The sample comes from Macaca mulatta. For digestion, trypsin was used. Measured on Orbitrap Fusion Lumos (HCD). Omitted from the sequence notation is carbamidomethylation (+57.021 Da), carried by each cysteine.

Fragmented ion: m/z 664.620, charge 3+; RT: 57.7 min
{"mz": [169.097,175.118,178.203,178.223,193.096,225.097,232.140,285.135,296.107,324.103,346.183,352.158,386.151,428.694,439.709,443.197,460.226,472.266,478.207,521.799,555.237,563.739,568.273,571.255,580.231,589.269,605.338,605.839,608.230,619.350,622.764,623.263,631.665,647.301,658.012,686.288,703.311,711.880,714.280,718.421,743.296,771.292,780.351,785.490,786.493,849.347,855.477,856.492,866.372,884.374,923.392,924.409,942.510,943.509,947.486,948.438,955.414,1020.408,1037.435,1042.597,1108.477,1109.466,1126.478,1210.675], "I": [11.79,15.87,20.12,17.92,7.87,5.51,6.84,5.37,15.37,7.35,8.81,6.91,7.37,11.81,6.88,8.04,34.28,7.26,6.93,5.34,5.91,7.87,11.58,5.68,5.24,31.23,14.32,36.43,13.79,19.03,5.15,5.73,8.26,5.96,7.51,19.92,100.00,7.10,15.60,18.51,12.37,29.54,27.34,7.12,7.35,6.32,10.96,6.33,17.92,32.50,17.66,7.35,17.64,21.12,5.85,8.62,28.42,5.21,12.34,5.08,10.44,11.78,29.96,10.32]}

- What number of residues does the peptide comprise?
  Its length is 16 residues.

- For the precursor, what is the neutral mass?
  (m/z − 1.00728) × 3 = 1990.838 Da.

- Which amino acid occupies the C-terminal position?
  Arginine (R)

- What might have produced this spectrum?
  CYFHYLANGYNENNGR
P(correct): 99%
Not ruled out: -

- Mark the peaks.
  175.118: y1
232.140: y2
285.135: internal FH
296.107: a2
324.103: b2
346.183: y3
352.158: y6^2
386.151: b5^2
443.197: y4-NH3
460.226: y4
478.207: b7^2
563.739: b9^2
571.255: y5-H2O
580.231: a4
589.269: y5
608.230: b4
686.288: y6-NH3
703.311: y6
743.296: a5
771.292: b5
849.347: y7-NH3
866.372: y7
884.374: b6
923.392: y8
955.414: b7
1020.408: y9-NH3
1037.435: y9
1108.477: y10
1126.478: b9

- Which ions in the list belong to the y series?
  y1, y2, y3, y4, y5, y6, y7, y8, y9 and y10.

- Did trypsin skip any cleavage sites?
  Zero missed sites.